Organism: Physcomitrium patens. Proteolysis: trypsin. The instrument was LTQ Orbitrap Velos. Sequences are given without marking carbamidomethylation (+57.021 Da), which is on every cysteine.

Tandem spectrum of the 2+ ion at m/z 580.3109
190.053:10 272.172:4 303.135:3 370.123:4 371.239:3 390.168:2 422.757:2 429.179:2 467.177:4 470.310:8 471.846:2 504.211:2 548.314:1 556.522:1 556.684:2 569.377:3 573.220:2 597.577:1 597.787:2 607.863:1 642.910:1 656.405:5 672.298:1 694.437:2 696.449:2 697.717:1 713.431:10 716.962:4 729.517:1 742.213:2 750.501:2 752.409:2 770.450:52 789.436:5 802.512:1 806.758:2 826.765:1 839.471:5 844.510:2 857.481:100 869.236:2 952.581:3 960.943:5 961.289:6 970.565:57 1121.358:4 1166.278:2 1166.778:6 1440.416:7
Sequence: (ac)-M(ox)ISGGSVVVPR (near certain)
Modifications: acetylation on the N-terminus and oxidation on M1
Theoretical neutral mass: 1158.6067 Da
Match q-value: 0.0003
Protein match: UBC core domain-containing protein (LOC112278186, A9U430)
Taxon: Physcomitrium patens
Observed mass: 1158.607 Da
Residues the ladder does not order: P10-R11
Assignments:
- y2+ +PR, 272.172
- y3+ +V, 371.239
- y4+ +V, 470.310
- y5+ +V, 569.377
- y6+ +S, 656.405
- y7+ +G, 713.431
- y8+ +G, 770.450
- y9+ +S, 857.481
- y10+ +I, 970.565
- b1+ +(ac)-M(ox), 190.053
- b2+ +I, 303.135
- b3+ +S, 390.168
- b5+ +GG, 504.211
- y9-H2O+, 839.471
- b4-H2O+, 429.179
- b7-H2O+, 672.298
- prec-CH4SO++, 548.314